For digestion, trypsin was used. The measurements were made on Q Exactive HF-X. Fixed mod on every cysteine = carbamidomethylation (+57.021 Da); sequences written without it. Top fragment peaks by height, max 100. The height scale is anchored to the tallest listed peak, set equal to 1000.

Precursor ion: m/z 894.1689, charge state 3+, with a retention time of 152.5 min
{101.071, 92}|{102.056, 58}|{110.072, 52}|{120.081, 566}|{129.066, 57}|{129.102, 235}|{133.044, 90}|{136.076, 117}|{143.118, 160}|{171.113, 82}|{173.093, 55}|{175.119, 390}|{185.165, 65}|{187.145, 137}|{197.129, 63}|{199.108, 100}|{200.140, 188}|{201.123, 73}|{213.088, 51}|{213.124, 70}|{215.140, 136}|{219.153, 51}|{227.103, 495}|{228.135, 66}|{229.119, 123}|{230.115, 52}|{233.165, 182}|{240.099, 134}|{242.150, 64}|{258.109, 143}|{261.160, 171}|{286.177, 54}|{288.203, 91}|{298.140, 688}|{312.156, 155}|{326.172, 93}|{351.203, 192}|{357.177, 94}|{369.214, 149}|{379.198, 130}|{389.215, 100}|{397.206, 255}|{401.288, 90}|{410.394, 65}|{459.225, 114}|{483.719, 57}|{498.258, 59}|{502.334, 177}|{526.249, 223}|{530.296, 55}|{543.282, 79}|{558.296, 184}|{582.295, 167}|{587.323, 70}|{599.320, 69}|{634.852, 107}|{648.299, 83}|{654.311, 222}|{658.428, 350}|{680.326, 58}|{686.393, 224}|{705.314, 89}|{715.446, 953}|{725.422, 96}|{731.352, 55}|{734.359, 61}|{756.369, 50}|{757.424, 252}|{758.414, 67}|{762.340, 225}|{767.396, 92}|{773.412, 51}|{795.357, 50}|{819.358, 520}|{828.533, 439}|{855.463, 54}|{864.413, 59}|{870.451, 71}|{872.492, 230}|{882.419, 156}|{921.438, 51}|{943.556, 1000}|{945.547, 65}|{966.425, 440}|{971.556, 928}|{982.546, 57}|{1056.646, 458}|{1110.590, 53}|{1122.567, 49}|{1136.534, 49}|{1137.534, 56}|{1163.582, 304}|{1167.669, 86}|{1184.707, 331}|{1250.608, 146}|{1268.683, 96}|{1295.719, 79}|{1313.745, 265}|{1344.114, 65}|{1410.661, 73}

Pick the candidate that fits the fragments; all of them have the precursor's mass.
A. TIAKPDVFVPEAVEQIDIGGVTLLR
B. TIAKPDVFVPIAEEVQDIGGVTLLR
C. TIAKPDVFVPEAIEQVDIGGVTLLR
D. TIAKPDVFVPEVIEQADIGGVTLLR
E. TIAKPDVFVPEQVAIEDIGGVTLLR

A, namely TIAKPDVFVPEAVEQIDIGGVTLLR. Ion types: b and y; matched: 20 for A, 14 for B, 17 for C, 15 for D and 15 for E.

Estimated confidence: confident, 99%
Interpreted peaks: imm Q 101.071, imm E 102.056, imm F 120.081, internal AV-CO 143.118, internal AV 171.113, y1 175.119, a2 187.145, b2-H2O 197.129, internal PE-CO 199.108, internal AK 200.140, internal VT 201.123, internal PD 213.088, b2 215.140, internal PE 227.103, internal IGG 228.135, internal VE 229.119, internal EQ-CO 230.115, internal EQ-H2O 240.099, internal QI 242.150, internal EQ 258.109, b3 286.177, y2 288.203, internal PEA 298.140, internal PDV 312.156, internal VPE 326.172, internal VEQ 357.177, internal VPEA 397.206, y3 401.288, internal PDVF 459.225, y4 502.334, internal PEAVE 526.249, internal PDVFV 558.296, b11 2+ 599.320, b12 2+ 634.852, internal PEAVEQ 654.311, y6 658.428, y7 715.446, b7 725.422, y8 828.533, y16 2+ 855.463, b8 872.492, y9 943.556, b9 971.556, y10 1056.646, y11-NH3 1167.669, y11 1184.707, b12 1268.683, y12-H2O 1295.719, y12 1313.745